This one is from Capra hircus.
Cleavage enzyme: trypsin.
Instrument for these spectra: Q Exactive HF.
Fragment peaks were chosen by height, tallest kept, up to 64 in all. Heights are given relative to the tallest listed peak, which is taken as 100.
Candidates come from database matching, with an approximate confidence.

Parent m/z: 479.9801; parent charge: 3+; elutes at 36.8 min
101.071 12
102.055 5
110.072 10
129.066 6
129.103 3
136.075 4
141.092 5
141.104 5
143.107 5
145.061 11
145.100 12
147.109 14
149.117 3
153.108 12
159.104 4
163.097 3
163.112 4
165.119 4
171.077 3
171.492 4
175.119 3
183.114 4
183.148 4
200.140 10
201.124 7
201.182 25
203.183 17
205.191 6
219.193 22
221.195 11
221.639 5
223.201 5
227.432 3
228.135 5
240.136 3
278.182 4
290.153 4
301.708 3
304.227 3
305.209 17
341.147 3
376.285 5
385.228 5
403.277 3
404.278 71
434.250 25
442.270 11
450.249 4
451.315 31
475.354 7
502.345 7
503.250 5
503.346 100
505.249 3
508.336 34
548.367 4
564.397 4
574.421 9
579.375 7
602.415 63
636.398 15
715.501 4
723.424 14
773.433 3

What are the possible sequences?
[iTRAQ8plex]-VVVISGAGK[iTRAQ8plex]
Confidence: confident

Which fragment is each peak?
101.071,int GA-CO
129.066,int GA
145.061,int SG
201.124,int IS
305.209,intact tag
376.285,a1+
404.278,b1+
451.315,y1+
475.354,a2+
503.346,b2+
508.336,y2+
574.421,a3+
579.375,y3+
602.415,b3+
636.398,y4+
715.501,b4+
723.424,y5+

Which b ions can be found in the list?
b1, b2, b3 and b4.